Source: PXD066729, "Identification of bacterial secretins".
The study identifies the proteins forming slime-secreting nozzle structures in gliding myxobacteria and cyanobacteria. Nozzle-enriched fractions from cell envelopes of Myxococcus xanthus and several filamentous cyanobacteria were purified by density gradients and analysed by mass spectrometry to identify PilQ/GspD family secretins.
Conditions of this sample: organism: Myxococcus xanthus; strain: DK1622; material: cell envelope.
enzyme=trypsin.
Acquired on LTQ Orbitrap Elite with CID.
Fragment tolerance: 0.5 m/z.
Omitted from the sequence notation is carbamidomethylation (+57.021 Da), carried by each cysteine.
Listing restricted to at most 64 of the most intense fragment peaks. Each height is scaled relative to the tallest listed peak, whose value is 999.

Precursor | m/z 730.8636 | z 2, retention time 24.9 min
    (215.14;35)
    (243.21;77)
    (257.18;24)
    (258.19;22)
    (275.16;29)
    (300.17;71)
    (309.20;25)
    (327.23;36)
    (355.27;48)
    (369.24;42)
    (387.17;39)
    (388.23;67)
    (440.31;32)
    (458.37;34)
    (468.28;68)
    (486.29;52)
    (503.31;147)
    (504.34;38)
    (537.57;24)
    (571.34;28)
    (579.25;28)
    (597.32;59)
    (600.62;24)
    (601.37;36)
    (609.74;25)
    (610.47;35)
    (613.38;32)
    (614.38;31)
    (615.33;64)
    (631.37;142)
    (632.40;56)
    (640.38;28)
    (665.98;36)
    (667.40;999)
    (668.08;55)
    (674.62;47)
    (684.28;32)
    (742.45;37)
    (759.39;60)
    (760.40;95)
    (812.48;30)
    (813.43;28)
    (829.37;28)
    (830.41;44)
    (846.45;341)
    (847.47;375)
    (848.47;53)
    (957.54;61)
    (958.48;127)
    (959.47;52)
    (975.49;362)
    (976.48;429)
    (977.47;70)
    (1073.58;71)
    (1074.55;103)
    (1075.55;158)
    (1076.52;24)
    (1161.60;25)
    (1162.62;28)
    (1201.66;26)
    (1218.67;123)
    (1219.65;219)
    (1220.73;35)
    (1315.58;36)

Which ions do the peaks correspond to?
275.16 = y2, 388.23 = y3, 503.31 = y4, 631.37 = y5, 759.39 = y6, 846.45 = y7, 975.49 = y8, 1074.55 = y9, 1161.60 = y10, 1218.67 = y11, 243.21 = b2, 300.17 = b3, 387.17 = b4, 615.33 = b6, 830.41 = b8, 958.48 = b9, 1073.58 = b10, 257.18 = y2-H2O, 613.38 = y5-H2O, 742.45 = y6-NH3, 829.37 = y7-NH3, 957.54 = y8-H2O, 1201.66 = y11-NH3, 369.24 = b4-H2O, 468.28 = b5-H2O, 597.32 = b6-H2O, 684.28 = b7-H2O, 812.48 = b8-H2O, 215.14 = a2, 458.37 = a5, 504.34 = y4+i, 632.40 = y5+i, 959.47 = b9+i

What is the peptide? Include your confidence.
LEGSVESQQDLQK
How sure: almost certain, 99%